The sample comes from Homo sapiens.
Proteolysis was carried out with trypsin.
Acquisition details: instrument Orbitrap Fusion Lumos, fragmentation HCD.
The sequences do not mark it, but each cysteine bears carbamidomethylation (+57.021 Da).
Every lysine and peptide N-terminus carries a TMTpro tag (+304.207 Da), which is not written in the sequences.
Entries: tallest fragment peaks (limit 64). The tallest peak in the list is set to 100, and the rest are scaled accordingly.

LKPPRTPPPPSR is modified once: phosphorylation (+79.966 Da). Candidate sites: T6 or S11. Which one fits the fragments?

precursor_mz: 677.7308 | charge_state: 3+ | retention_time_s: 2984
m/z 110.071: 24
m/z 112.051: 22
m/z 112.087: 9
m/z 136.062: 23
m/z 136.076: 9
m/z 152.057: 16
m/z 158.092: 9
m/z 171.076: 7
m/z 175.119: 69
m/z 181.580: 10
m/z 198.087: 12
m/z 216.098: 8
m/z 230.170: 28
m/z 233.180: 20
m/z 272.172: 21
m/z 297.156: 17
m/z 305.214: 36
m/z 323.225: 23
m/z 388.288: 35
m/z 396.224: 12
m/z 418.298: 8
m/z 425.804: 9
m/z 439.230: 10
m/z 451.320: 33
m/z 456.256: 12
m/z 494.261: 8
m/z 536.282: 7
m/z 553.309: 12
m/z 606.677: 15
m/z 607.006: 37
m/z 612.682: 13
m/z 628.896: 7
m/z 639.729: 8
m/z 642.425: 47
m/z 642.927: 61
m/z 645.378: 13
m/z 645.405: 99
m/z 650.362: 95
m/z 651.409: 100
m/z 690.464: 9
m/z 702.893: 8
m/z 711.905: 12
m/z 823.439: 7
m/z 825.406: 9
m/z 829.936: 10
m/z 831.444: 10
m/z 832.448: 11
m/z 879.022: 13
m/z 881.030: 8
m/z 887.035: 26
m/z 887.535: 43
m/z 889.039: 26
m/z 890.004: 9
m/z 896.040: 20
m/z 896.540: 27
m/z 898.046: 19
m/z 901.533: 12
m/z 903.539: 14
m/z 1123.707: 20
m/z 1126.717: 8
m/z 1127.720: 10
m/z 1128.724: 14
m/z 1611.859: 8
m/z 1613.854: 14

The modification resides on T6; written in full, LKPPRT(+79.97)PPPPSR. y(4)+ at 456.256, y(5)+ at 553.309 and y(6)+ at 650.362 will fit T6 but will not fit S11.

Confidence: 0.99
Peak assignments: 112.087 imm R-NH3; 158.092 y(1)-NH3+; 175.119 y(1)+; 305.214 whole tag; 418.298 b(1)+; 425.804 b(2)++; 439.230 y(4)-NH3+; 456.256 y(4)+; 536.282 y(5)-NH3+; 553.309 y(5)+; 642.425 b(6)-H3PO4++; 642.927 b(6)-H3PO4++ 13C; 650.362 y(6)+